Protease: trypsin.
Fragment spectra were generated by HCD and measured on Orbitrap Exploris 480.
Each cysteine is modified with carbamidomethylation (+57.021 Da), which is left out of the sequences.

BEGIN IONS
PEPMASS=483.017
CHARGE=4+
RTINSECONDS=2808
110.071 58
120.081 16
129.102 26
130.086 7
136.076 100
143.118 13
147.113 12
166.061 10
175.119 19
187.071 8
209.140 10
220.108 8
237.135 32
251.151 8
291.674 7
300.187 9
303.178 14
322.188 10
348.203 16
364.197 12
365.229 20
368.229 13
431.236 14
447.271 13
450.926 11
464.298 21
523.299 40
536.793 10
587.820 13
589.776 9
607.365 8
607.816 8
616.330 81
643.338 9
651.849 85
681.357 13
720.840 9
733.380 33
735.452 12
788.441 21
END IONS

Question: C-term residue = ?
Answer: Arginine, written R.

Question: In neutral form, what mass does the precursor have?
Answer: The calculation (m/z − 1.00728) × 4 returns 1928.039 Da.

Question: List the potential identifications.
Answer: KVHVYAGETRPFLQGAR [0.99]

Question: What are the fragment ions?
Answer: 136.076 -> Y immonium, 651.849 -> y12^2+, 616.330 -> y11^2+, 110.071 -> H immonium, 523.299 -> y9^2+, 733.380 -> y13^2+, 237.135 -> internal-VH, 464.298 -> b4, 788.441 -> y7, 365.229 -> b3, 175.119 -> y1, 348.203 -> b3-17, 120.081 -> F immonium, 303.178 -> y3, 431.236 -> y4, 447.271 -> b4-17, 587.820 -> y10^2+, 209.140 -> internal-VH-28, 643.338 -> y12-17^2+, 187.071 -> internal-GE, 607.816 -> y11-17^2+

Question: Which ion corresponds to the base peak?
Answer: m/z 136.076 is labelled Y immonium, which refers to the immonium ion of tyrosine.

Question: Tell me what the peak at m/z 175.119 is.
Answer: You are looking at y1 at m/z 175.119, which corresponds to the last residue (R), charge 1+.

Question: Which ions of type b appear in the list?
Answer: b3 and b4.

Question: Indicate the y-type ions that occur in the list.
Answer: y1, y3, y4, y7, y9, y10, y11, y12 and y13.